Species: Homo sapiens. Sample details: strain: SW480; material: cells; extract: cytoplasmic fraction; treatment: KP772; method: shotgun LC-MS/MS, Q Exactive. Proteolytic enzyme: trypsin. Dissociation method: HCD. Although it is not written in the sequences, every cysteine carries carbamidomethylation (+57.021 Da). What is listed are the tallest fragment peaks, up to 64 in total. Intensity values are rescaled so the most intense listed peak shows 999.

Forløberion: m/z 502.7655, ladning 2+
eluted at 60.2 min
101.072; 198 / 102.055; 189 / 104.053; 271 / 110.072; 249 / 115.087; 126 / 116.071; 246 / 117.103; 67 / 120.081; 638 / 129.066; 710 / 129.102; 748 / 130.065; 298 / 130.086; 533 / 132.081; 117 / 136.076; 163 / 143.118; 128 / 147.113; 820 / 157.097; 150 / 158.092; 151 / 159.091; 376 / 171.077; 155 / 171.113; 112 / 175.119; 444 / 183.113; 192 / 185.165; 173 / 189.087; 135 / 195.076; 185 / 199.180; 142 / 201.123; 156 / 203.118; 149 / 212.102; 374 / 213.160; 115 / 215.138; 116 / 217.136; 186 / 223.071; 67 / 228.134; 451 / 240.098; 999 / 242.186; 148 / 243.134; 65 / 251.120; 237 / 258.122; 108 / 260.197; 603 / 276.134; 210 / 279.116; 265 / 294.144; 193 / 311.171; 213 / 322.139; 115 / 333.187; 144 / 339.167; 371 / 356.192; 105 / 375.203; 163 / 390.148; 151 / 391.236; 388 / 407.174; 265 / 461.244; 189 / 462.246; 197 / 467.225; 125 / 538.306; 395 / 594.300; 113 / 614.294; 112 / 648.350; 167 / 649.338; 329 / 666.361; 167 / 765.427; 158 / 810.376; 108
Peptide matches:
  (-17.03)-QQVQFMLK: secure
Modified residues: cyclisation to pyroglutamate on the N-terminus | Elemental formula: C46H73N11O12S | Calculated monoisotopic mass: 1003.5161 Da | Share of listed intensity explained: 59%
Peak annotations:
101.072; 198 imm Q / 102.055; 189 unknown / 104.053; 271 imm M / 110.072; 249 unknown / 115.087; 126 unknown / 116.071; 246 unknown / 117.103; 67 unknown / 120.081; 638 imm F / 129.066; 710 unknown / 129.102; 748 y1-H2O / 130.065; 298 unknown / 130.086; 533 y1-NH3 / 132.081; 117 unknown / 136.076; 163 unknown / 143.118; 128 unknown / 147.113; 820 y1 / 157.097; 150 unknown / 158.092; 151 unknown / 159.091; 376 unknown / 171.077; 155 unknown / 171.113; 112 unknown / 175.119; 444 unknown / 183.113; 192 unknown / 185.165; 173 unknown / 189.087; 135 unknown / 195.076; 185 unknown / 199.180; 142 unknown / 201.123; 156 unknown / 203.118; 149 unknown / 212.102; 374 a2 / 213.160; 115 unknown / 215.138; 116 unknown / 217.136; 186 unknown / 223.071; 67 b2-NH3 / 228.134; 451 internal-QV / 240.098; 999 b2 / 242.186; 148 y2-H2O / 243.134; 65 unknown / 251.120; 237 internal-FM-CO / 258.122; 108 unknown / 260.197; 603 y2 / 276.134; 210 internal-QF / 279.116; 265 internal-FM / 294.144; 193 unknown / 311.171; 213 a3 / 322.139; 115 b3-NH3 / 333.187; 144 unknown / 339.167; 371 b3 / 356.192; 105 internal-QVQ / 375.203; 163 internal-VQF / 390.148; 151 unknown / 391.236; 388 y3 / 407.174; 265 internal-QFM / 461.244; 189 unknown / 462.246; 197 unknown / 467.225; 125 b4 / 538.306; 395 y4 / 594.300; 113 unknown / 614.294; 112 b5 / 648.350; 167 unknown / 649.338; 329 y5-NH3 / 666.361; 167 y5 / 765.427; 158 y6 / 810.376; 108 unknown